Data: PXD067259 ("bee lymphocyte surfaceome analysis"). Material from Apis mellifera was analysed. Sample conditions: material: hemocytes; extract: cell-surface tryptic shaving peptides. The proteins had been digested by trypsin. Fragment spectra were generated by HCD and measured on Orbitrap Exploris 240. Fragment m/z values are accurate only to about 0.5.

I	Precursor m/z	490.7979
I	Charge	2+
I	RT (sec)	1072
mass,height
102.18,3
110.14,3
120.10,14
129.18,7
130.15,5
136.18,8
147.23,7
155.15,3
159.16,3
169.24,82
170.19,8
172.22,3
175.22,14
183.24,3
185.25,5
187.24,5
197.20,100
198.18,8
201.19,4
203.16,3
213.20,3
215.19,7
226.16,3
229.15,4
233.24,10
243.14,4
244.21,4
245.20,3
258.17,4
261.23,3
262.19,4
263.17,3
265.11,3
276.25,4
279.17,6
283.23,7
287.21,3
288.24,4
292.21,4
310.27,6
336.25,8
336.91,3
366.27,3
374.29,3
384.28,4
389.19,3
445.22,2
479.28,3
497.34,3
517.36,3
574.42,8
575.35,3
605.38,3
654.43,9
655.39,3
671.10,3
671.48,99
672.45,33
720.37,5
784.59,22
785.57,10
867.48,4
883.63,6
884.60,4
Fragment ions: 169.24 (a2) | 175.22 (y1) | 197.20 (b2) | 288.24 (y2) | 292.21 (b3-H2O) | 310.27 (b3) | 336.25 (y6^2) | 517.36 (y4) | 574.42 (y5) | 654.43 (y6-NH3) | 655.39 (y6-NH3 M+1) | 671.48 (y6) | 672.45 (y6 M+1) | 784.59 (y7) | 785.57 (y7 M+1) | 883.63 (y8) | 884.60 (y8 M+1)
Peptide matches:
1. PVIPGQTLR - 0.99
PTMs: none | Formula: C44H77N13O12 | Matched intensity: 67% | Backbone bonds with an ion: 7 of 8 | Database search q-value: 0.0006 | Taxon: Apis mellifera | Residues the ladder does not order: Q6-T7